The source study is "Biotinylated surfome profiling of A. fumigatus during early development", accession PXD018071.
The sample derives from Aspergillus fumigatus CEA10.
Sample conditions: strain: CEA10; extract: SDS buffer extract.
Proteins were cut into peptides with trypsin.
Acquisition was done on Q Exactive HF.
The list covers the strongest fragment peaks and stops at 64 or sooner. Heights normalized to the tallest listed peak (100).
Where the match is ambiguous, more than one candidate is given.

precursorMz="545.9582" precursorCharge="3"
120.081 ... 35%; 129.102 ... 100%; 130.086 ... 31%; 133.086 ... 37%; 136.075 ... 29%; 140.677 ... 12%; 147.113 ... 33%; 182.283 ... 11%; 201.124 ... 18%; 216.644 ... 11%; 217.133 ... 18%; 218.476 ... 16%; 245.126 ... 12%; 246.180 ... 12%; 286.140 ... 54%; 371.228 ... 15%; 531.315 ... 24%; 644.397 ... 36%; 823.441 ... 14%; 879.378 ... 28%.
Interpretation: KAYESANDLLGDIVK (confidence 90%)
Mods: none
Chemical formula: C72H118N18O25
Calculated mass: 1634.8516 Da
Backbone bonds with an ion: 5 of 14
Protein match: Pyruvate carboxylase (KXV57_001557, A0A8H4IDC9)
Position in protein: 905-919
Species: Aspergillus fumigatus
Precursor neutral mass: 1634.853 Da
Stretches of unproven order: K1-D8, G11-I13
What each peak is: 129.102 -> y1-H2O; 130.086 -> y1-NH3; 136.075 -> immonium Y; 147.113 -> y1; 246.180 -> y2; 286.140 -> internal-LGD; 531.315 -> y5; 644.397 -> y6; 879.378 -> b8